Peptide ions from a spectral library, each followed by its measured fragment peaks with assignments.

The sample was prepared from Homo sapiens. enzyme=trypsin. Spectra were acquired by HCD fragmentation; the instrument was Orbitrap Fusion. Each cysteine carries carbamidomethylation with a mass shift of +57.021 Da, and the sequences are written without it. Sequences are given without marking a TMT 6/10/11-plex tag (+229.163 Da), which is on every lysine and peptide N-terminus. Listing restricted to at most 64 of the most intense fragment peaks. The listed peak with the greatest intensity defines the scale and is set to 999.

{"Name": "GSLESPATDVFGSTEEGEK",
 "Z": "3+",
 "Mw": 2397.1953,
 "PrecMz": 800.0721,
 "mz_values": [703.3800,1087.5463,230.1698,562.3383,616.3480,376.2744,120.0804,691.3802,385.1710,1065.5243,685.3666,871.4689,820.4211,1186.6099,252.1330,753.3430,367.1599,1212.6017,675.3836,505.3181,487.3148,972.5223,175.1181,391.7145,1213.5890,701.3732,921.4700,1008.4995,262.1502,226.2803,400.7216,896.4235,436.2406,217.0821,802.4158,136.0755,535.2709,588.3539,503.2845,270.1448,673.3732,205.0972,843.4556,169.0966,171.0757,343.2526,1047.5103,343.1888,187.1074,374.2223,231.0972,248.1802,141.1018,962.5079,847.4915,1123.5062,486.7600,1443.7003,802.8793,803.3929,133.0430,203.1013,459.3114,768.9496],
 "intensity_values": [999,698,558,539,525,471,419,362,293,258,208,197,185,171,167,160,157,153,134,126,125,119,118,114,112,111,106,105,104,90,88,84,80,76,74,72,71,69,69,68,68,66,64,64,62,60,58,56,56,56,55,55,53,53,52,50,50,49,49,48,47,45,45,45],
 "annotation": ["b5","b9","tag ion","y3","b4","y1","imm F","y4","int. ESPA","y8","b5-H2O","b7","y5","b10","int. PAT-H2O","","","y9","a5","y2","","b8","","","","","y6","y7","","","","","","int. ES","y5-H2O","","","a4","","int. PAT","y4-H2O","int. FG","","int. PA","","","y8-H2O","","","b2","int. TE","","int. PA-CO","","","","","","","y5-NH3","","int. TE-CO","a3",""]}
Estimated confidence: 0.99

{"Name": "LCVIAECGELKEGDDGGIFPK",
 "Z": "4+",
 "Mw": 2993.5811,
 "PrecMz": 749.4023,
 "mz_values": [473.3271,120.0804,376.2748,237.1669,230.1694,602.3516,1131.5624,620.3955,715.4352,786.4723,503.2841,915.5144,226.2603,133.0426,866.4720,310.7008,1117.5555,574.3596,1074.5306,1017.5264,1261.6033,343.2539,1103.0466,960.5266,201.0876,315.2586,932.0069,1017.0295,930.9993,1188.5828,1122.5599,1174.0908,888.4167,248.1801,810.9562,472.3257,1001.5062,1187.5701,226.2899,847.5242,887.4924,347.1031,1131.0636,358.2217,852.4769,852.9915,1016.5051,774.3864,230.1968,1272.6649,714.4413,600.3945,236.6639,1233.5593,961.0145,916.9902,230.0754,657.4044,330.2684,1547.6754,602.2307,1347.5884,973.5131,143.1181],
 "intensity_values": [999,488,411,355,333,307,304,267,265,186,175,150,121,101,95,83,72,70,69,66,57,57,57,51,43,40,40,39,39,39,36,34,33,33,32,32,31,31,31,31,31,30,27,24,24,24,24,23,23,23,22,22,22,22,22,22,22,22,22,21,21,21,20,20],
 "annotation": ["y2","imm F","y1","y2++","tag ion","b3","b17++","y3","b4","b5","b2","b6","","imm C(cam)","b11++","y3++","","a3","b15++","b14++ isotope","b9","b1","b16++","y14++","int. AE","a1","y13++","b14++","b12++","","b17-H2O++","","","","y11++","","","","","y6","","int. ECG","","","","","","","","","","int. ELK","","","","","int. DGG","","","","","","",""]}
Estimated confidence: 0.99

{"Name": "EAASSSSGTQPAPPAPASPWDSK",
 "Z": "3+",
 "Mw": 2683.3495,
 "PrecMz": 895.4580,
 "mz_values": [691.3677,861.4663,1116.5850,463.3070,1135.5410,266.1493,230.1696,1381.7266,1007.4818,588.3173,169.0968,501.2863,195.1122,762.3845,141.1019,1284.6862,675.3461,906.4370,948.4969,849.4125,578.3322,1303.6312,226.2616,558.7985,376.2757,256.1261,431.2358,1187.6184,989.4766,559.2845,430.2494,359.2119,919.4258,744.3656,1107.5420,1024.5100,521.2681,979.4805,657.3401,764.4089,831.4030,1275.6342,434.2370,203.1025,228.0990,503.7502,167.1178,643.3365,963.4689,363.2032,1019.5381,407.2017,920.4432,406.2443,654.2855,477.2305,1232.5973,230.1140,618.8873,503.2614,363.6845,594.8175,642.8444,1224.6235],
 "intensity_values": [999,717,643,592,548,524,433,422,322,300,295,271,270,264,254,243,242,231,224,223,204,202,194,186,180,166,164,158,154,153,151,140,130,127,126,120,111,110,107,101,101,96,96,94,94,87,83,78,75,73,71,71,69,68,67,66,65,65,64,64,62,60,59,57],
 "annotation": ["y11++","y5","y8","y2","b10","int. PAP","tag ion","y11","b9","b4","int. PA","b3","int. PP","b6","int. PA-CO","y10","b5","b8","y6","b7","y3","b12","","y8++","y1","","y5++","y9","b9-H2O","","b2","b1","","b6-H2O","a10","","int. PPAPAS","","b5-H2O","y4","b7-H2O","a12","int. PAPPA","","","","int. PP-CO","","","int. PAPP","y7","","","","int. PASPWD","","b11","int. TQ","","","","","y10++",""]}
Estimated confidence: 0.99

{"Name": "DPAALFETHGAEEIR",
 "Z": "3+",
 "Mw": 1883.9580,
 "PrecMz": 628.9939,
 "mz_values": [584.3234,120.0805,674.3459,697.4063,288.2032,345.1962,175.1184,811.4030,513.2836,230.1697,406.2040,912.4496,973.5181,844.4778,556.3278,1041.4916,195.0877,669.4139,617.3266,226.2562,596.8093,1188.5652,1074.5598,239.1140,277.1176,240.1342,442.2478,273.2120,417.2459,485.2919,1189.5833,271.1757,1056.5486,387.1529,226.2877,524.2082,1023.4840,158.0934,211.1189,167.0938,546.2900,249.1233,248.1797,259.0929,635.3235,696.4070,395.1677,1043.5098,816.4698,945.5132,583.3243,456.7339,292.6649,233.1643,1075.5826,442.3186,169.0974,296.1340,634.8223,258.1078,592.3223,329.2395,894.4451,594.7829],
 "intensity_values": [999,896,854,713,409,368,330,293,283,227,219,213,195,191,147,146,128,120,117,112,110,109,106,99,99,94,89,87,87,76,72,72,71,65,62,61,61,58,55,54,52,52,51,51,49,48,43,43,43,42,41,39,39,39,38,37,36,35,34,34,33,33,31,30],
 "annotation": ["b4","imm F","y6","b5","y2","b1","y1","y7","b3","tag ion","y7++","y8","b7","b6","a4","y9","int. HG","a5","y5","","","y10","b8","int. TH","int. FE","int. PAA","b2","","y3","a3","","y2-NH3","b8-H2O","int. GAEE","","","y9-H2O","y1-NH3","int. TH-CO","int. HG-CO","y4","int. FE-CO","","int. EE","b10++ isotope","","int. HGAE","","","","","y8++","","","","","int. PA","int. THG","b10++","int. GAE","","","y8-H2O","y10++"]}
Estimated confidence: 0.99